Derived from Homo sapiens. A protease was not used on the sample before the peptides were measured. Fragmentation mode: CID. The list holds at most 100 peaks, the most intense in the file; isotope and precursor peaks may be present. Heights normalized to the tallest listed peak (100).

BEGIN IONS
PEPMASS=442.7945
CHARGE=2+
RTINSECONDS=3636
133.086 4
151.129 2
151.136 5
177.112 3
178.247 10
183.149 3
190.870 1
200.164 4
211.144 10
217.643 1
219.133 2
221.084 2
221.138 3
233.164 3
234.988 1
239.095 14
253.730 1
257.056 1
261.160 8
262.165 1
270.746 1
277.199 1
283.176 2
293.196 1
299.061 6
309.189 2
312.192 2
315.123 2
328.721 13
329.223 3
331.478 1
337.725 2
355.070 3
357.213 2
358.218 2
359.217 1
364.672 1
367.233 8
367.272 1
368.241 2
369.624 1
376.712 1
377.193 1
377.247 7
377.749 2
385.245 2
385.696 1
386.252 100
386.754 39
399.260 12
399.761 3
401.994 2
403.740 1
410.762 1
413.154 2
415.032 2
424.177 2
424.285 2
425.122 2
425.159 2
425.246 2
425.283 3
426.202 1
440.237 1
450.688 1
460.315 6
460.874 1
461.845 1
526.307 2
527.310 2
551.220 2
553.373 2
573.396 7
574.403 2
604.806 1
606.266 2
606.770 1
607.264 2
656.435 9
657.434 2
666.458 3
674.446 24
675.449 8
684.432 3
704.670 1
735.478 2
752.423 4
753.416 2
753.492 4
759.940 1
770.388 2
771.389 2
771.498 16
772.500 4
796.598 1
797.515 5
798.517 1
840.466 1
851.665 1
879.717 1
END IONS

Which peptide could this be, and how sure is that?
IPTLKISL [99%]

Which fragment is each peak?
183.15 (a_2); 211.14 (b_2); 219.13 (y_2); 312.19 (b_3); 328.72 (y_6-H2O²⁺); 329.22 (y_6-H2O²⁺ 13C); 337.73 (y_6²⁺); 368.24 (b_7-H2O²⁺); 377.25 (b_7²⁺); 377.75 (b_7²⁺ 13C); 386.25 (y_7²⁺); 386.75 (y_7²⁺ 13C); 425.28 (b_4); 460.32 (y_4); 553.37 (b_5); 573.40 (y_5); 574.40 (y_5 13C); 656.44 (y_6-H2O); 657.43 (y_6-H2O 13C); 666.46 (b_6); 674.45 (y_6); 675.45 (y_6 13C); 735.48 (b_7-H2O); 753.49 (b_7); 771.50 (y_7); 772.50 (y_7 13C)

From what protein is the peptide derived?
Pre-mRNA-processing-splicing factor 8 (PRPF8, Q6P2Q9), residues 1566 to 1573.

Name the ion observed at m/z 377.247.
m/z 377.247 represents b_7²⁺, namely the first 7 residues (IPTLKIS), charge 2+.

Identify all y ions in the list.
y2, y4, y5, y6 and y7.